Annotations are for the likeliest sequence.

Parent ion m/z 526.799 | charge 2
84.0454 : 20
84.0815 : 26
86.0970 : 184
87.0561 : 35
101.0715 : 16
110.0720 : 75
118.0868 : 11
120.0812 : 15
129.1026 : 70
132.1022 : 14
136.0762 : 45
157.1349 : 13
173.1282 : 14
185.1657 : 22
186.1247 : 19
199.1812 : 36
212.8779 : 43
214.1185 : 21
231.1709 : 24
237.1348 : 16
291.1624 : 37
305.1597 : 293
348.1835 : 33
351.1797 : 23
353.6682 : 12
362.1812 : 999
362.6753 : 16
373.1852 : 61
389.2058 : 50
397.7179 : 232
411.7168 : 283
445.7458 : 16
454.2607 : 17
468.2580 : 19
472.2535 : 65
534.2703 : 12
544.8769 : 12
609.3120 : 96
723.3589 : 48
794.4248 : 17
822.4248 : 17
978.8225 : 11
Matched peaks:
mz,ion
86.0970,immonium L/I
87.0561,immonium N
110.0720,immonium H
118.0868,y1+
186.1247,internal NV-CO
214.1185,internal NV
231.1709,y2+
237.1348,internal VH
305.1597,b5++
351.1797,internal VHN
353.6682,b6-NH3++
362.1812,b6++
373.1852,b3+
411.7168,b7++
468.2580,b8++
472.2535,b4+
609.3120,b5+
723.3589,b6+
794.4248,a7+
822.4248,b7+
Sequence: RTDVHNVLV
Est. probability: 99%
Molecular formula: C45H77N15O14 | Theoretical neutral mass: 1051.5774 Da | Intensity explained: 75% | Bonds covered: 6 of 8 | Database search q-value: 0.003 | Observed mass: 1051.583 Da

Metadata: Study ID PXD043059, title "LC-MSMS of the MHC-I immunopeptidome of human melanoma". Organism(s): Homo sapiens. Sample details: extract: MHC class I immunoprecipitated peptides. The peptides went into the measurement without being digested by a protease. Acquisition was done on orbitrap.